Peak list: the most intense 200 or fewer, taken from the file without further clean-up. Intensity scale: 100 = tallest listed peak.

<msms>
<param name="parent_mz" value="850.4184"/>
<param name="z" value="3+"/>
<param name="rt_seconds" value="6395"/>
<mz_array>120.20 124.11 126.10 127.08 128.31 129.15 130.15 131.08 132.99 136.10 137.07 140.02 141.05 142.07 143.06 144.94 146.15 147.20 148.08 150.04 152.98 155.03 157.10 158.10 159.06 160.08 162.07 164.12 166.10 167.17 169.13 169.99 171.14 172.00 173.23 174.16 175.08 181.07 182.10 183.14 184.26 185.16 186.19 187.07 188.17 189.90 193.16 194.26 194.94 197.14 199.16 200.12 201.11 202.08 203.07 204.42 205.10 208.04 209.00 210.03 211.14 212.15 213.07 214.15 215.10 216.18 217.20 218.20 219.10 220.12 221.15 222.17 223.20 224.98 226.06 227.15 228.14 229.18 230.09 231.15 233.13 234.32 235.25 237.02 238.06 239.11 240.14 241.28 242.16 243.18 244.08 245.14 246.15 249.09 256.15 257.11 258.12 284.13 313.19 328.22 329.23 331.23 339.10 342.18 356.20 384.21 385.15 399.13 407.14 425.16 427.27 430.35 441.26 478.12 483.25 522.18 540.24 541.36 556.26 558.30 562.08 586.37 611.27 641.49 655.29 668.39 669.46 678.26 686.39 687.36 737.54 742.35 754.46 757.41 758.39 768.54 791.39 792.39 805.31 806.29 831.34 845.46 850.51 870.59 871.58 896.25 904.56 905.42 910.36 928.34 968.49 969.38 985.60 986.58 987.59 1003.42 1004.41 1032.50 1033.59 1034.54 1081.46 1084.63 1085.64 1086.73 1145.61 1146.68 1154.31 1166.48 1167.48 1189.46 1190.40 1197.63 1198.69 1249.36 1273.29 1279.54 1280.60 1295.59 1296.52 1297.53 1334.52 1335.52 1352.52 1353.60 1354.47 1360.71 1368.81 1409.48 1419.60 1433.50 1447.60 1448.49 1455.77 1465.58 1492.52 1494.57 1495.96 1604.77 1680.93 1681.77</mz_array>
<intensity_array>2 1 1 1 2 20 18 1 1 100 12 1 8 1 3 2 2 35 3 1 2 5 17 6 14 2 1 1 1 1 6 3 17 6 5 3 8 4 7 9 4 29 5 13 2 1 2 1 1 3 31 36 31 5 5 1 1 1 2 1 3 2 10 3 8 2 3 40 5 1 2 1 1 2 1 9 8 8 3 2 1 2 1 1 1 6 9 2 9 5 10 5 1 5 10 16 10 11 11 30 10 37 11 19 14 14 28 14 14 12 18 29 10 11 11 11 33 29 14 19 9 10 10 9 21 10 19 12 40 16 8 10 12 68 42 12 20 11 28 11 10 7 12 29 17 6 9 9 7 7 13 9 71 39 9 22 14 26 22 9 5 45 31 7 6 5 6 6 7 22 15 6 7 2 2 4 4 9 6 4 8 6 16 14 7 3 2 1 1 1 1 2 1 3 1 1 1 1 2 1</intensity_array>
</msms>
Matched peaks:
m/z 136.10: immonium Y
m/z 147.20: y1
m/z 159.06: a2
m/z 169.13: b2-H2O
m/z 187.07: b2
m/z 200.12: y2-H2O
m/z 218.20: y2
m/z 256.15: a3
m/z 284.13: b3
m/z 313.19: y3-H2O
m/z 331.23: y3
m/z 385.15: b4
m/z 430.35: y4
m/z 558.30: y5
m/z 586.37: b12-H2O++
m/z 611.27: b6
m/z 686.39: y6
m/z 687.36: y6 iso1
m/z 757.41: y7
m/z 758.39: y7 iso1
m/z 831.34: b16-H2O++
m/z 870.59: y8
m/z 871.58: y8 iso1
m/z 928.34: b9-H2O
m/z 968.49: y9-NH3
m/z 969.38: y9-NH3 iso1
m/z 985.60: y9
m/z 986.58: y9 iso1
m/z 1084.63: y10
m/z 1085.64: y10 iso1
m/z 1189.46: b12
m/z 1190.40: b12 iso1
m/z 1197.63: y11
m/z 1334.52: b13-H2O
m/z 1335.52: b13-H2O iso1
m/z 1352.52: b13
m/z 1353.60: b13 iso1
m/z 1360.71: y12
m/z 1465.58: b14
Top hit: GEPTPEDGYAGDYIVDIAQQVIAK, 0.99
Modified residues: none | Molecular formula: C113H173N27O40 | Precursor mass error: +0.0 ppm | Intensity explained: 44% | Backbone bonds with an ion: 16 of 23 | Protein match: Arginine--tRNA ligase (argS, Q9X5M0) | Location: 187-210 | Organism: Mycolicibacterium smegmatis

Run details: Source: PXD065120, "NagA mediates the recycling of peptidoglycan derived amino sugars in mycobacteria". The origin of the sample is Mycolicibacterium smegmatis. The proteins were cleaved with trypsin. These spectra were measured on Orbitrap Fusion. Fragment tolerance: 0.5 m/z.